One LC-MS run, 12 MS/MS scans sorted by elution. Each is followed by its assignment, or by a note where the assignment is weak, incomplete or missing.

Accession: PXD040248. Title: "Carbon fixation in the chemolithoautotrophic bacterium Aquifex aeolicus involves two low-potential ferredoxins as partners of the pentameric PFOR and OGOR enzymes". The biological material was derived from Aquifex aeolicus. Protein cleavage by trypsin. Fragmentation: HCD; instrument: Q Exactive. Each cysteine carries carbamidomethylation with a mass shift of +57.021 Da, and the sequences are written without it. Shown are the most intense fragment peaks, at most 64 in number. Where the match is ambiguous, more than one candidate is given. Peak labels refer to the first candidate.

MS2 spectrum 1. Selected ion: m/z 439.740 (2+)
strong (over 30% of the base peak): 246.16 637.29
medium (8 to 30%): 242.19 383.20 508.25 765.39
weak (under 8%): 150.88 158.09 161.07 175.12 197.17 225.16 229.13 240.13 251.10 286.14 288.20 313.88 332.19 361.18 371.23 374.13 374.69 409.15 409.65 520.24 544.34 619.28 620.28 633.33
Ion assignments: y1-NH3 (158.09), y1 (175.12), b2-NH3 (225.16), y2-NH3 (229.13), b2 (242.19), y2 (246.16), y3 (361.18), b3 (371.23), y6-NH3²⁺ (374.69), y6²⁺ (383.20), y4 (508.25), KEFD internal (520.24), y5-H2O (619.28), b5 (633.33), y5 (637.29), y6 (765.39)
Ranking:
1. LKEFDAR, probability 0.99
Formula: C39H63N11O12

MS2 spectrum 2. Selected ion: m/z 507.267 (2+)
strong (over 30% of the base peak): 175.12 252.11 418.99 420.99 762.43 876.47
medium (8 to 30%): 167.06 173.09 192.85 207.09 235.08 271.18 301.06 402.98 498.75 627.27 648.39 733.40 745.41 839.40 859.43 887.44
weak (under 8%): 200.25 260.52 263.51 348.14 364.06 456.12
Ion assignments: y1 (175.12), b2-NH3 (235.08), b2 (252.11), y2-NH3 (271.18), b3-H2O (348.14), precursor-NH3²⁺ (498.75), b6 (627.27), y6 (648.39), y7 (762.43), y8 (876.47)
Ranking:
1. HNNGGFVLR, probability 0.99
Formula: C44H68N16O12

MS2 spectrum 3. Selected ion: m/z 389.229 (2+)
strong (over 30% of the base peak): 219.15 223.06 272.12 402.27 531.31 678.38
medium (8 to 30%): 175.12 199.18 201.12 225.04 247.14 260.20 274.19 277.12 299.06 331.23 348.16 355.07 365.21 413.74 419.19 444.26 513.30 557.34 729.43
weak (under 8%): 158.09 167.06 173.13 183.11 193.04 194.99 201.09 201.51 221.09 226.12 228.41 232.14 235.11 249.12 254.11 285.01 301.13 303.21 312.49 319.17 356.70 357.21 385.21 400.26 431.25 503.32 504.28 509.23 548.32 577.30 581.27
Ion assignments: EA internal (201.09), a2 (219.15), b2 (247.14), FE-CO internal (249.12), EAA-H2O internal (254.11), y2 (260.20), EAA internal (272.12), FE internal (277.12), y3 (331.23), FEA internal (348.16), EAAL internal (385.21), y4 (402.27), FEAA internal (419.19), y5-H2O (513.30), y5 (531.31), y6 (678.38)
Ranking:
1. VFEAALK, probability 0.99
Formula: C37H60N8O10

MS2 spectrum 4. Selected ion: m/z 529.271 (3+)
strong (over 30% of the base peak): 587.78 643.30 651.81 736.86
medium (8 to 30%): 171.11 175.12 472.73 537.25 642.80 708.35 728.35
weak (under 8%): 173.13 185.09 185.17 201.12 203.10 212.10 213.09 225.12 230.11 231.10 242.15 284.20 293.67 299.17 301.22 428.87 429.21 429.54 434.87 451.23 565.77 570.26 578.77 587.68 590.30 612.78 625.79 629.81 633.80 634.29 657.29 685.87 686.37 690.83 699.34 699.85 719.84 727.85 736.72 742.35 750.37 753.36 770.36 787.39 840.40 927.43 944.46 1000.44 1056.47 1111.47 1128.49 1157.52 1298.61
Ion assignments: b2 (171.11), y1 (175.12), TE-CO internal (203.10), QT-H2O internal (212.10), TE-H2O internal (213.09), QT internal (230.11), TE internal (231.10), IQ internal (242.15), b3 (284.20), GIQ internal (299.17), y6²⁺ (429.21), y10³⁺ (434.87), y3 (451.23), y7²⁺ (472.73), y8²⁺ (537.25), y9-H2O²⁺ (578.77), y9²⁺ (587.78), y4-NH3 (590.30), y10-H2O²⁺ (642.80), y10-NH3²⁺ (643.30), y10²⁺ (651.81), y11-H2O²⁺ (699.34), y11-H2O²⁺+i (699.85), y11²⁺ (708.35), y12-H2O²⁺ (727.85), y12-NH3²⁺ (728.35), y12²⁺ (736.86), y5-NH3 (753.36), y6-NH3 (840.40), y7-NH3 (927.43), y7 (944.46), y8-NH3 (1056.47), y9-NH3 (1157.52)
Ranking:
1. LGIQTESSYRFER, probability 0.99
Formula: C69H108N20O23

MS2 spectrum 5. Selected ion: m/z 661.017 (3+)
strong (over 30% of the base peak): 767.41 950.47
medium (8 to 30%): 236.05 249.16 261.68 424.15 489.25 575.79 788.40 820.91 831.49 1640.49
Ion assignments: b9²⁺ (575.79), y13²⁺ (820.91), y7 (831.49)
Ranking:
1. KVIHENEHYIIETLDK, probability 0.60
2. something else, probability 0.40

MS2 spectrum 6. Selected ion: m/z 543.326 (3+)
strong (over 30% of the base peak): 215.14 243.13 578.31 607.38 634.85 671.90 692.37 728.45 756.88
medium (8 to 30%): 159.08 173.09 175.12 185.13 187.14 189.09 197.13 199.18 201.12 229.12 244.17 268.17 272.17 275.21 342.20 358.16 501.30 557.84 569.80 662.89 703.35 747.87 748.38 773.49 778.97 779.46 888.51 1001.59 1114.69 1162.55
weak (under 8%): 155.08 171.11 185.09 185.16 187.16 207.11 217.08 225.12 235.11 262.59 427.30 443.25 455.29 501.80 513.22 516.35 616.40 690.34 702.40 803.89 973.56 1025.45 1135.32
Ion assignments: b2-H2O (155.08), b2 (173.09), b3-H2O (268.17), y2 (275.21), IEV internal (342.20), IEVI internal (455.29), y8²⁺ (501.30), y4 (516.35), y9²⁺ (557.84), y10²⁺ (607.38), y11-H2O²⁺ (662.89), y11²⁺ (671.90), y12²⁺ (728.45), y6 (773.49), y13²⁺ (778.97), y13²⁺+i (779.46), y7 (888.51), y8 (1001.59), y9 (1114.69)
Ranking:
1. ATIEVIIDKELQKK, probability 0.99
Formula: C73H130N18O23

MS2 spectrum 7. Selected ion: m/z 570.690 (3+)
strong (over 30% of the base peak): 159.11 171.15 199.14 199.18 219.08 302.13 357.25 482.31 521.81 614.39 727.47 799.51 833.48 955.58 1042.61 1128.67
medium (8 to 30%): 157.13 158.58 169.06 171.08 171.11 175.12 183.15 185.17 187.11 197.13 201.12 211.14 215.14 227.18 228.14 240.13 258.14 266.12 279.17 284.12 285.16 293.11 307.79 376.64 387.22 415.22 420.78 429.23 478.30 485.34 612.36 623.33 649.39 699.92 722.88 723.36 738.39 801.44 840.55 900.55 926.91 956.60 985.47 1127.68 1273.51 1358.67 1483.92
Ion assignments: a2 (171.15), b2 (199.14), y3-NH3 (357.25), y14²⁺ (649.39), y15²⁺ (699.92), y8 (799.51), y9 (900.55), y12 (1127.68)
Ranking:
1. VVITGIGAVTPLGTGVKK, probability 0.90
Formula: C78H140N20O22

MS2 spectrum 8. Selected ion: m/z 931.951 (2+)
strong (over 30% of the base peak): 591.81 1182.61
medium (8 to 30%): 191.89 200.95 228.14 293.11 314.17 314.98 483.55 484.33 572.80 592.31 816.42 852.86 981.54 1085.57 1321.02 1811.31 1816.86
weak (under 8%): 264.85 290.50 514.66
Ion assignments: GIG internal (228.14), EY internal (293.11), b3 (314.17), y12²⁺ (591.81), y8 (816.42), y11 (1085.57), y12 (1182.61)
Ranking:
1. ALEYGM(ox)PPTAGEGIGIDR, probability 0.60
2. something else, probability 0.40

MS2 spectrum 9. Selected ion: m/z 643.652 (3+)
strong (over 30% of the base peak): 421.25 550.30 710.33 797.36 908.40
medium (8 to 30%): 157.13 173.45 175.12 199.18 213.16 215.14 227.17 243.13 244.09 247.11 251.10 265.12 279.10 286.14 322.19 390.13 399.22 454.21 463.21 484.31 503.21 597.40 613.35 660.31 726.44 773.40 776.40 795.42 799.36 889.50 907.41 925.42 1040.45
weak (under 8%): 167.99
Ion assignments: LI-CO internal (199.18), EL-CO internal (215.14), LI internal (227.17), EL internal (243.13), DQ internal (244.09), YD-CO internal (251.10), YD internal (279.10), y2 (322.19), y3 (421.25), y7-H2O²⁺ (454.21), y7²⁺ (463.21), b4 (484.31), y4 (550.30), b5 (597.40), y5 (710.33), b6 (726.44), y6 (797.36), b7 (889.50), y7-H2O (907.41), y7-NH3 (908.40), y7 (925.42), y8 (1040.45)
Ranking:
1. IKELIEYDQSCEVRF, probability 0.99
Formula: C85H133N21O28S

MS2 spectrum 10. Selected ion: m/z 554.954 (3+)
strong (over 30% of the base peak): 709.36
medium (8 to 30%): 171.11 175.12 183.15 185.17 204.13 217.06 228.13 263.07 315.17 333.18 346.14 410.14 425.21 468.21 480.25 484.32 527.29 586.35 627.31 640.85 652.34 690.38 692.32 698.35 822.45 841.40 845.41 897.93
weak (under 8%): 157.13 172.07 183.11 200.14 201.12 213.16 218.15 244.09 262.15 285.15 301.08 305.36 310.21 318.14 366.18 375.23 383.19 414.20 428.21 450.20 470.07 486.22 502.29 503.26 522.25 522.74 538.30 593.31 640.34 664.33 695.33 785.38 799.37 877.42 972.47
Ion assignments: y1 (175.12), a2 (200.14), b2 (228.13), y2 (262.15), b3 (285.15), b4 (414.20), y3 (425.21), ELAN internal (428.21), y4 (538.30), y5 (652.34), b7-NH3 (695.33), y6 (709.36), y7 (822.45), b8 (841.40)
Ranking:
1. INGELANEIGNLYSR, probability 0.99
Formula: C71H115N21O25

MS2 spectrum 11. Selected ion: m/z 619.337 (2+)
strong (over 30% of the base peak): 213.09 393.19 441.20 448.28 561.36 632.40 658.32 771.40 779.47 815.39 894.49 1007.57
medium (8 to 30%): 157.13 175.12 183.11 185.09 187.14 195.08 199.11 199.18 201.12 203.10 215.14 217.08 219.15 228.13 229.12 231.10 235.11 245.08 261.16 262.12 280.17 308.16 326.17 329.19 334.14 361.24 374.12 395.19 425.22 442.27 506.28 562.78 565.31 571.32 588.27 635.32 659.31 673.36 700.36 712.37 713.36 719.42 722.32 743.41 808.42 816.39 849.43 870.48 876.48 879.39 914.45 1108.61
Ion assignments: LS-H2O internal (183.11), TL-CO internal (187.14), LS internal (201.12), a2 (203.10), b2-H2O (213.09), TL internal (215.14), LD internal (229.12), b2 (231.10), b3-H2O (326.17), DFA internal (334.14), y3 (361.24), b4-H2O (441.20), y4 (448.28), y5 (561.36), b5-H2O (588.27), y6 (632.40), y7 (779.47), y8-H2O (876.48), y8 (894.49), y9 (1007.57), y10 (1108.61)
Ranking:
1. ETLDFALSTLK, probability 0.99
Formula: C56H92N12O19

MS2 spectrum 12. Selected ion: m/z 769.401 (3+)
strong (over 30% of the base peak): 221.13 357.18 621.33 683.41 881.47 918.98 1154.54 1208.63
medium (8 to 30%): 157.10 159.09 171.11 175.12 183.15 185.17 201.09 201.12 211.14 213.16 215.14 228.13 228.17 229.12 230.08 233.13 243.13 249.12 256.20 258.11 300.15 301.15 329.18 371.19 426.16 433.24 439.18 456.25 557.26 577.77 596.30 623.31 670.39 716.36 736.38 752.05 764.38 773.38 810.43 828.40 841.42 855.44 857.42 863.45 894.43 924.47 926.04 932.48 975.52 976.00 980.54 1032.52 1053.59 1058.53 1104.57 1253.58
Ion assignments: b2 (157.10), b3 (228.13), GAE internal (258.11), ELG internal (300.15), a4 (329.18), b4 (357.18), y10²⁺ (577.77), y5 (621.33), y21³⁺ (736.38), y8 (894.43), y17²⁺ (918.98), y18²⁺ (975.52), b11 (1053.59), y10 (1154.54)
Ranking:
1. VGAELGADIVKVPYTGDPETFK, probability 0.90
Formula: C105H164N24O34